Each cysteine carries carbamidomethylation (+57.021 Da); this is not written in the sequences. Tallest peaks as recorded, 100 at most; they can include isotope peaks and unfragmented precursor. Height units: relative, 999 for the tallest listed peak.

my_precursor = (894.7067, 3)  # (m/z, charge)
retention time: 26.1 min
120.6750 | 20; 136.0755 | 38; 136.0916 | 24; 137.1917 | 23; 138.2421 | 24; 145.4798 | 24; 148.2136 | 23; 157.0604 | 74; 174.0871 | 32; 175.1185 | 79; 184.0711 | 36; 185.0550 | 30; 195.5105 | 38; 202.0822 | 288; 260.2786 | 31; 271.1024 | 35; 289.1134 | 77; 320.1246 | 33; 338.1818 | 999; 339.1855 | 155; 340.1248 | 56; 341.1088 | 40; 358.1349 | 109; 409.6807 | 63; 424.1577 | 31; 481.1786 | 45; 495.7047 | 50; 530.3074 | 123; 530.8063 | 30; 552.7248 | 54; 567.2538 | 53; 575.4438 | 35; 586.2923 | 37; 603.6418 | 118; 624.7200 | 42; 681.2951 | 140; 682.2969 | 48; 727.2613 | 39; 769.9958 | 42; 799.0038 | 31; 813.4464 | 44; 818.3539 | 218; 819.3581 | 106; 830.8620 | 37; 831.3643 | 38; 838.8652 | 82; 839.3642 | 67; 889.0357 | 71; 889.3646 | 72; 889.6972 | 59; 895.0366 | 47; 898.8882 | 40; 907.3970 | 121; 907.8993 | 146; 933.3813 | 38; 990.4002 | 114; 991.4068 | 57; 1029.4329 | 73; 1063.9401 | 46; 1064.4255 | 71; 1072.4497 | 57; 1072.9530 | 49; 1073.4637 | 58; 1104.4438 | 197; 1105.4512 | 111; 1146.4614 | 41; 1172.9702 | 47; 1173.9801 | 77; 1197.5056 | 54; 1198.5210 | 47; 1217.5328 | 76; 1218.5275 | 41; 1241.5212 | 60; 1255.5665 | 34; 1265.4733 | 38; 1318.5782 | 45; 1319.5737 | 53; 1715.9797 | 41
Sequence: SNSSYSNEHGSDVTLNGDHNNDYR (99%)
Mods: none; Elemental formula: C107H156N36O46; Theoretical neutral mass: 2681.0974 Da; Precursor error: +0.3 ppm; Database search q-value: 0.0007; Order not shown by the fragments: S1-N2, S4-Y5, S6-E8, G10-D12, N21-D22
Ions assigned: 136.0755: imm(Y), 174.0871: a2, 175.1185: y1, 184.0711: b2-H2O, 185.0550: b2-NH3, 202.0822: b2, 271.1024: b3-H2O, 289.1134: b3, 338.1818: y2, 339.1855: y2 M+1, 358.1349: b4-H2O, 409.6807: y6^2, 424.1577: NGDH internal, 481.1786: DHNN internal, 495.7047: y8^2, 552.7248: y9^2, 567.2538: y4, 624.7200: b12-NH3^2, 681.2951: y5, 682.2969: y5 M+1, 818.3539: y6, 819.3581: y6 M+1, 838.8652: y15^2, 839.3642: y15^2 M+1, 889.0357: precursor-NH3^3, 889.3646: precursor-NH3^3 M+1, 889.6972: precursor-NH3^3 M+2, 898.8882: y16-NH3^2, 907.3970: y16^2, 907.8993: y16^2 M+1, 933.3813: y7, 990.4002: y8, 991.4068: y8 M+1, 1063.9401: y19-NH3^2, 1072.4497: y19^2, 1072.9530: y19^2 M+1, 1073.4637: y19^2 M+2, 1104.4438: y9, 1105.4512: y9 M+1, 1172.9702: b22^2, 1197.5056: y21^2, 1217.5328: y10, 1218.5275: y10 M+1, 1265.4733: b12, 1318.5782: y11, 1319.5737: y11 M+1

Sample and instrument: Cleaved with trypsin. Instrument of acquisition: Orbitrap Fusion.